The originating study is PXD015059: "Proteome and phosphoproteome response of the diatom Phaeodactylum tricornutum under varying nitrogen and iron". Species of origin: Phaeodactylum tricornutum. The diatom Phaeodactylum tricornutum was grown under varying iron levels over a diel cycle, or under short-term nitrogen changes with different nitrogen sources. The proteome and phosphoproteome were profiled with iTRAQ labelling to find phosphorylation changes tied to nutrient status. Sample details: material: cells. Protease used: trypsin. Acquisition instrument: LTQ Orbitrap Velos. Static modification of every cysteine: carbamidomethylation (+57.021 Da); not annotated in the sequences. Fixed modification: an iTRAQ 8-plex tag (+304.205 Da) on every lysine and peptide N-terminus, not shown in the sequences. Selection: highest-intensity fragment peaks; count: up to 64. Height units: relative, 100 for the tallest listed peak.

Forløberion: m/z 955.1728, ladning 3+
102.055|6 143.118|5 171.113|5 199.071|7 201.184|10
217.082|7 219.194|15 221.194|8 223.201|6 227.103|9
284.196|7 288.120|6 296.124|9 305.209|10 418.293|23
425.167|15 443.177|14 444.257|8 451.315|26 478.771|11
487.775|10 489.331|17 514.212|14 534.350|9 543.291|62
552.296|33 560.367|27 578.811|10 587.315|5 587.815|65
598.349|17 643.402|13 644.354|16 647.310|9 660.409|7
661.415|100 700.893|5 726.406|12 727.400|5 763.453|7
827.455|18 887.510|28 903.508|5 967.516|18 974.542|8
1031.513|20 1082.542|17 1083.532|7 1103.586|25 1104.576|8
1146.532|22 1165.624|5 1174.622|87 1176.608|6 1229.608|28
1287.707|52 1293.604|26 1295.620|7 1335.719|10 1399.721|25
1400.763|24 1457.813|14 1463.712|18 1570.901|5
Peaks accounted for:
661.415 b4
1174.622 b9
1287.707 b10
887.510 b6
1229.608 y8-CH4SO
560.367 b3
1293.604 y8
451.315 y1
1103.586 b8
1399.721 y10-CH4SO
418.293 b1
1146.532 y7
1031.513 y6
1463.712 y10
827.455 y4
967.516 y6-CH4SO
598.349 y2
1082.542 y7-CH4SO
489.331 b2
514.212 internal-PESEA
443.177 internal-PESE
1457.813 b12
643.402 b4-H2O
726.406 y3
305.209 tag ion
647.310 y8(2+)
534.350 y2-CH4SO
227.103 internal-PE
974.542 b7
217.082 internal-ES
284.196 internal-LIG
763.453 y4-CH4SO
199.071 internal-ES-H2O
102.055 Imm-E
288.120 internal-SEA
1570.901 b13
143.118 internal-IG-CO
171.113 internal-IG
ID: LAATPESEALIGIFDGM[+15.9949]TQM[+15.9949]K
Match probability: 99%
Cleavages seen: 18 of 20 | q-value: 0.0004 | Protein match: enoyl-CoA hydratase (PTTT1_LOCUS37933, A0A8J9SSE8) | Residues: 248-268